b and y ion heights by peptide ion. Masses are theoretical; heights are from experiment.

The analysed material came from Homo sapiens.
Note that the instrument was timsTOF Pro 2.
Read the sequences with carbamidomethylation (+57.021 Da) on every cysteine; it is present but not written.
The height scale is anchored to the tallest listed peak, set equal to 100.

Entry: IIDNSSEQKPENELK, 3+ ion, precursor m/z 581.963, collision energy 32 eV
m_z:227.1754 ab:45 label:b2
m_z:260.1969 ab:48 label:y2
m_z:342.2024 ab:23 label:b3
m_z:503.2824 ab:17 label:y4
m_z:557.7906 ab:49 label:y9²⁺
m_z:601.3066 ab:49 label:y10²⁺
m_z:632.3250 ab:23 label:y5
m_z:644.8226 ab:73 label:y11²⁺
m_z:678.3255 ab:17 label:b12²⁺
m_z:701.8441 ab:48 label:y12²⁺
m_z:729.3777 ab:75 label:y6
m_z:759.3519 ab:85 label:b7
m_z:759.3575 ab:55 label:y13²⁺
m_z:815.8996 ab:100 label:y14²⁺
m_z:857.4727 ab:38 label:y7
m_z:985.5313 ab:34 label:y8
m_z:1201.6060 ab:26 label:y10

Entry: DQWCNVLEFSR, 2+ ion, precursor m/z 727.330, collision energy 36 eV
m_z:244.0928 ab:36 label:b2
m_z:262.1510 ab:39 label:y2
m_z:409.2194 ab:22 label:y3
m_z:430.1721 ab:100 label:b3
m_z:538.2620 ab:59 label:y4
m_z:590.2028 ab:28 label:b4
m_z:651.3461 ab:54 label:y5
m_z:750.4145 ab:45 label:y6
m_z:803.3141 ab:45 label:b6
m_z:864.4574 ab:42 label:y7
m_z:916.3982 ab:17 label:b7
m_z:1024.4880 ab:16 label:y8
m_z:1045.4408 ab:14 label:b8
m_z:1210.5674 ab:30 label:y9

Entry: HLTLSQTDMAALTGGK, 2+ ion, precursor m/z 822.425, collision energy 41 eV
m_z:251.1503 ab:84 label:b2
m_z:352.1979 ab:72 label:b3
m_z:362.2034 ab:100 label:y4
m_z:465.2820 ab:59 label:b4
m_z:475.2875 ab:55 label:y5
m_z:1092.5354 ab:27 label:y11
m_z:1393.6992 ab:50 label:y14

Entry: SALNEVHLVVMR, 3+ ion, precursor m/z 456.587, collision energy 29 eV
m_z:306.1594 ab:20 label:y2
m_z:377.7233 ab:29 label:y6²⁺
m_z:405.2278 ab:37 label:y3
m_z:427.2575 ab:20 label:y7²⁺
m_z:482.2665 ab:20 label:b9²⁺
m_z:504.2963 ab:51 label:y4
m_z:548.8002 ab:31 label:y9²⁺
m_z:597.3210 ab:27 label:b11²⁺
m_z:605.3423 ab:46 label:y10²⁺
m_z:617.3803 ab:100 label:y5
m_z:754.4393 ab:43 label:y6
m_z:853.5076 ab:14 label:y7
m_z:982.5502 ab:21 label:y8
m_z:1096.5931 ab:16 label:y9

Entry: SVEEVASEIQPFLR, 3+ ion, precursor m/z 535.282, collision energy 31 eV
m_z:288.2030 ab:32 label:y2
m_z:316.1503 ab:50 label:b3
m_z:387.2371 ab:27 label:y6²⁺
m_z:435.2714 ab:44 label:y3
m_z:445.1929 ab:30 label:b4
m_z:532.3242 ab:100 label:y4
m_z:544.2613 ab:28 label:b5
m_z:615.2985 ab:25 label:b6
m_z:660.3828 ab:82 label:y5
m_z:702.3304 ab:28 label:b7
m_z:773.4669 ab:23 label:y6
m_z:831.3730 ab:26 label:b8
m_z:989.5414 ab:20 label:y8
m_z:1060.5786 ab:16 label:y9

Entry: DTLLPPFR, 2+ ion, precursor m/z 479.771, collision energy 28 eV
m_z:330.1660 ab:50 label:b3
m_z:419.2401 ab:28 label:y3
m_z:443.2500 ab:26 label:b4
m_z:516.2929 ab:100 label:y4
m_z:629.3770 ab:41 label:y5
m_z:742.4610 ab:27 label:y6

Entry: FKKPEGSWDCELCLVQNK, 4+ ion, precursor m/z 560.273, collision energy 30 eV
m_z:261.1557 ab:69 label:y2
m_z:381.2024 ab:87 label:y6²⁺
m_z:389.2143 ab:52 label:y3
m_z:437.7444 ab:8 label:y7²⁺
m_z:488.2827 ab:100 label:y4
m_z:538.2640 ab:68 label:b9²⁺
m_z:601.3668 ab:63 label:y5
m_z:618.2793 ab:67 label:b10²⁺
m_z:682.8006 ab:51 label:b11²⁺
m_z:687.3824 ab:42 label:b6
m_z:739.3427 ab:62 label:b12²⁺
m_z:761.3975 ab:48 label:y6
m_z:774.4145 ab:34 label:b7
m_z:776.3502 ab:81 label:y12²⁺
m_z:869.3822 ab:29 label:y14²⁺
m_z:874.4815 ab:18 label:y7
m_z:875.9000 ab:88 label:b14²⁺
m_z:960.4938 ab:39 label:b8
m_z:1003.5241 ab:25 label:y8
m_z:1075.5208 ab:9 label:b9
m_z:1364.5940 ab:28 label:b11

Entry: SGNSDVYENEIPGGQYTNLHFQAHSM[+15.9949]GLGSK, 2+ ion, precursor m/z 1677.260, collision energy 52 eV
m_z:695.3392 ab:86 label:y7
m_z:832.3982 ab:100 label:y8
m_z:852.3370 ab:54 label:b8
m_z:966.3799 ab:66 label:b9
m_z:1031.4939 ab:53 label:y10
m_z:1095.4225 ab:80 label:b10

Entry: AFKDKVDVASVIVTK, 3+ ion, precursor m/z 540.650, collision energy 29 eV
m_z:452.2504 ab:98 label:b8²⁺
m_z:460.3130 ab:73 label:y4
m_z:487.7689 ab:41 label:b9²⁺
m_z:559.3813 ab:83 label:y5
m_z:646.4134 ab:49 label:y6
m_z:701.4192 ab:79 label:y13²⁺
m_z:717.4505 ab:64 label:y7
m_z:804.4250 ab:86 label:b7
m_z:816.5189 ab:49 label:y8
m_z:903.4935 ab:33 label:b8
m_z:931.5459 ab:84 label:y9
m_z:974.5306 ab:39 label:b9
m_z:1061.5626 ab:63 label:b10
m_z:1160.6310 ab:51 label:b11
m_z:1273.7362 ab:100 label:y12

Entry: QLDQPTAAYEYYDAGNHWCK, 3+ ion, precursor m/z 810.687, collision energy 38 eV
m_z:357.1768 ab:69 label:b3
m_z:372.6660 ab:50 label:y5²⁺
m_z:485.2354 ab:45 label:b4
m_z:493.2228 ab:69 label:y3
m_z:575.7404 ab:100 label:y9²⁺
m_z:630.2817 ab:22 label:y4
m_z:657.2720 ab:53 label:y10²⁺
m_z:744.3246 ab:46 label:y5
m_z:754.3730 ab:36 label:b7
m_z:801.3461 ab:42 label:y6
m_z:803.3250 ab:70 label:y12²⁺
m_z:825.4101 ab:29 label:b8
m_z:838.8436 ab:48 label:y13²⁺
m_z:872.3832 ab:41 label:y7
m_z:874.3621 ab:55 label:y14²⁺
m_z:924.8859 ab:64 label:y15²⁺
m_z:973.4124 ab:53 label:y16²⁺
m_z:987.4102 ab:92 label:y8
m_z:988.4734 ab:52 label:b9
m_z:1037.4417 ab:45 label:y17²⁺
m_z:1094.9551 ab:41 label:y18²⁺
m_z:1117.5160 ab:25 label:b10
m_z:1150.4735 ab:23 label:y9
m_z:1151.4971 ab:26 label:y19²⁺
m_z:1442.5793 ab:33 label:y11

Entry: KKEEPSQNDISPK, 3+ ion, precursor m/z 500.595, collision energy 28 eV
m_z:244.1656 ab:58 label:y2
m_z:258.1448 ab:87 label:b4²⁺
m_z:331.1976 ab:49 label:y3
m_z:493.2511 ab:84 label:y9²⁺
m_z:515.2824 ab:99 label:b4
m_z:612.3351 ab:90 label:b5
m_z:628.8095 ab:95 label:b11²⁺
m_z:673.3515 ab:92 label:y6
m_z:677.3359 ab:91 label:b12²⁺
m_z:827.4258 ab:85 label:b7
m_z:888.4421 ab:100 label:y8
m_z:941.4687 ab:96 label:b8

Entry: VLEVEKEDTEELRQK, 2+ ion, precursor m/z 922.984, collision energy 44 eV
m_z:431.2725 ab:5 label:y3
m_z:544.3566 ab:67 label:y4
m_z:570.3134 ab:100 label:b5
m_z:698.4083 ab:36 label:b6
m_z:827.4509 ab:45 label:b7
m_z:903.4894 ab:56 label:y7
m_z:942.4778 ab:39 label:b8
m_z:1404.6965 ab:42 label:y11

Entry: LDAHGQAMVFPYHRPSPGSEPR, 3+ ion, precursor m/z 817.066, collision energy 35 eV
m_z:491.7569 ab:61 label:y9²⁺
m_z:494.2358 ab:63 label:b5
m_z:622.2944 ab:40 label:b6
m_z:690.3444 ab:66 label:y12²⁺
m_z:763.8786 ab:44 label:y13²⁺
m_z:813.4128 ab:55 label:y14²⁺
m_z:824.3719 ab:25 label:b8
m_z:826.4053 ab:44 label:y8
m_z:878.9330 ab:69 label:y15²⁺
m_z:923.4404 ab:56 label:b9
m_z:1006.9916 ab:100 label:y18²⁺
m_z:1089.5129 ab:76 label:b20²⁺
m_z:1138.0393 ab:38 label:b21²⁺

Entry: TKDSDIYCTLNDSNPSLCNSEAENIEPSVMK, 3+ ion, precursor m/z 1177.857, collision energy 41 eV
m_z:561.3065 ab:100 label:y5
m_z:690.3491 ab:41 label:y6
m_z:823.3832 ab:74 label:b7
m_z:917.4761 ab:57 label:y8
m_z:1009.9615 ab:80 label:y18²⁺
m_z:1246.5984 ab:64 label:y11